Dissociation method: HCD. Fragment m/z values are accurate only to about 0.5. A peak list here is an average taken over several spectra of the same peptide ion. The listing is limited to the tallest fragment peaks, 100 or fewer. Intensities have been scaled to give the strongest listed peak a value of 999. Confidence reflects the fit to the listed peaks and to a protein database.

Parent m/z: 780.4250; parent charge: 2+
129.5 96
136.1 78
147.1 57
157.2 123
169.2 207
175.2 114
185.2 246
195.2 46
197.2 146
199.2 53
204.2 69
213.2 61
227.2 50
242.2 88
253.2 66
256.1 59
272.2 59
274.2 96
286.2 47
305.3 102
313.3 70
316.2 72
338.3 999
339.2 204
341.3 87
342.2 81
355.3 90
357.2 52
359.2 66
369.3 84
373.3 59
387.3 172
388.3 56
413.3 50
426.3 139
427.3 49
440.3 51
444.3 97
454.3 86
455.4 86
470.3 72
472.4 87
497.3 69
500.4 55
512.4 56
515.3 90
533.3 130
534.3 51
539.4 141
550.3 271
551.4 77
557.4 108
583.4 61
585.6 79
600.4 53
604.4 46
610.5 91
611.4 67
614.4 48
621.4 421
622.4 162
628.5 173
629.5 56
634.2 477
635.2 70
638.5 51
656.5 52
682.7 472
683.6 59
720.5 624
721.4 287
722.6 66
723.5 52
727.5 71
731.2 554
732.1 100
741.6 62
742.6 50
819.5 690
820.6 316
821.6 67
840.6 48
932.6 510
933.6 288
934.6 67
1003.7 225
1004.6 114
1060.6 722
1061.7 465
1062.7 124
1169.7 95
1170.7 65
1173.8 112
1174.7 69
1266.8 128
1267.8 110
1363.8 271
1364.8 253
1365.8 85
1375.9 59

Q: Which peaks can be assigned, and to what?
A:
m/z 338.3: y2
m/z 1060.6: y10
m/z 819.5: y7
m/z 720.5: y6
m/z 932.6: y8
m/z 1061.7: y10+i
m/z 621.4: y5
m/z 820.6: y7+i
m/z 933.6: y8+i
m/z 721.4: y6+i
m/z 550.3: y4
m/z 185.2: b2
m/z 1003.7: y9
m/z 628.5: b7
m/z 387.3: b4
m/z 622.4: y5+i
m/z 539.4: b6-H2O
m/z 533.3: y4-NH3
m/z 157.2: y1-H2O or a2
m/z 175.2: y1
m/z 1004.6: y9+i
m/z 1173.8: y11
m/z 557.4: b6
m/z 610.5: b7-H2O
m/z 472.4: a5
m/z 369.3: b4-H2O
m/z 136.1: imm. Y
m/z 551.4: y4+i
m/z 1174.7: y11+i
m/z 359.2: a4
m/z 741.6: b8
m/z 272.2: b3
m/z 1375.9: y13
m/z 388.3: b4+i
m/z 629.5: b7+i
m/z 500.4: b5
m/z 600.4: a7
m/z 534.3: y4-NH3+i
m/z 840.6: b9
m/z 604.4: y5-NH3

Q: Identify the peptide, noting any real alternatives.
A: LASDLGALVVAPDYR
Probability correct: 99%

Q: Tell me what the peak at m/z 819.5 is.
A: Ion y7 is the peak at m/z 819.5: the last 7 residues (VVAPDYR), charge 1+.

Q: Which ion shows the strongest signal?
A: That peak, m/z 338.3, is y2: the last 2 residues (YR), charge 1+.

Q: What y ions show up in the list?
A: y1, y2, y4, y5, y6, y7, y8, y9, y10, y11 and y13.